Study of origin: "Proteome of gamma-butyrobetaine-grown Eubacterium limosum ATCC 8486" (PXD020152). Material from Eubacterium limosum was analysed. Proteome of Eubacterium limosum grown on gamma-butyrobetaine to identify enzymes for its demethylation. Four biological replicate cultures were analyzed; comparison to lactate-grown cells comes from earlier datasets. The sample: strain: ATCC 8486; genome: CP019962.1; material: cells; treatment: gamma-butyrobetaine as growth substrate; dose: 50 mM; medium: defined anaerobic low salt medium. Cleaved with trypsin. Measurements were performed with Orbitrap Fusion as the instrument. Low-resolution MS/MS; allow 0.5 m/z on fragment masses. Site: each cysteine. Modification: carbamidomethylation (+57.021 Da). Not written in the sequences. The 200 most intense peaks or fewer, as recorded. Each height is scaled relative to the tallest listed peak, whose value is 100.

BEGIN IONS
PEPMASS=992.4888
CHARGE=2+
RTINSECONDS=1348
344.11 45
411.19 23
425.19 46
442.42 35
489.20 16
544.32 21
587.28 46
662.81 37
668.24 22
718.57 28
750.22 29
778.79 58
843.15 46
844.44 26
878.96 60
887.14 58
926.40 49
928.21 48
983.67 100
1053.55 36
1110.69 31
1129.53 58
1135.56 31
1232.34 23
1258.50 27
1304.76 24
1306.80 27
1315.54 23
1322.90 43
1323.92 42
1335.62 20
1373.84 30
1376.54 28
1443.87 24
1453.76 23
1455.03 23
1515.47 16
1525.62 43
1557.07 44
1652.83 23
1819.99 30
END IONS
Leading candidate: EVAQIAGGGGGGRPDMAQAGGK
Certainty: confident
Molecular formula: C80H134N28O29S; Calculated monoisotopic mass: 1982.9592 Da; Explained intensity: 42%; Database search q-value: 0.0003; From protein: Alanine--tRNA ligase (alaS, A0AAC9QT51); Observed mass: 1982.963 Da
Identified fragments: 411.19 (b4-NH3), 442.42 (y5-H2O), 544.32 (y11²⁺), 718.57 (b16-H2O²⁺), 843.15 (y19²⁺), 928.21 (y21²⁺), 983.67 (parent-H2O²⁺), 1110.69 (b13), 1304.76 (b15-H2O), 1315.54 (y15), 1322.90 (b15), 1323.92 (b15 iso1), 1443.87 (y17), 1453.76 (b16), 1557.07 (y18), 1652.83 (b18), 1819.99 (b21-H2O)